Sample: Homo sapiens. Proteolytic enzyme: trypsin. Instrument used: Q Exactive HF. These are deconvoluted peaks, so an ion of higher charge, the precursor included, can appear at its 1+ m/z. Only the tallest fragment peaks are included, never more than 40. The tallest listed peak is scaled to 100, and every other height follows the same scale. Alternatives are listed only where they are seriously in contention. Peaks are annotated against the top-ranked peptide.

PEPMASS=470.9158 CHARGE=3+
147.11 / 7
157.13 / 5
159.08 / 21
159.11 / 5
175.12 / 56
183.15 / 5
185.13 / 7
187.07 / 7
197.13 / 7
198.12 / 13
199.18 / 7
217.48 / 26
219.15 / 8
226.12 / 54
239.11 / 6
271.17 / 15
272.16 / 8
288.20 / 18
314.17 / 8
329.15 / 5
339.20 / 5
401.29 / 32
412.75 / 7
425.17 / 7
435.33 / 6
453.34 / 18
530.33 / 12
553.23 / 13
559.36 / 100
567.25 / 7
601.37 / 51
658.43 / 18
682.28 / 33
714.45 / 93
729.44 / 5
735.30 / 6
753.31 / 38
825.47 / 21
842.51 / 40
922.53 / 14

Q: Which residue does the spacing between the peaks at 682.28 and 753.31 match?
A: The gap is 71.03, which matches alanine (A), residue mass 71.04.

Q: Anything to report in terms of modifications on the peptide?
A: No modification to report.

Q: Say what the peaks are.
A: 157.13 [internal-AL-CO], 159.08 [a2], 175.12 [y1], 185.13 [internal-AL], 187.07 [b2], 239.11 [internal-TH], 271.17 [y2-NH3], 272.16 [internal-SAL], 288.20 [y2], 329.15 [internal-QEA], 401.29 [y3], 425.17 [b4], 553.23 [b5], 559.36 [y5], 658.43 [y6], 682.28 [b6], 735.30 [b7-H2O], 753.31 [b7]

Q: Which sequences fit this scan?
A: DATHQEAVSALLR
Confidence in the match: 0.99
Competing matches: n/a

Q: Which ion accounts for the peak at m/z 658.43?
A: m/z 658.43 represents y6, namely the last 6 residues (VSALLR), charge 1+.

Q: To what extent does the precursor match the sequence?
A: From the calculated m/z, 470.9160, an error of -0.5 ppm follows.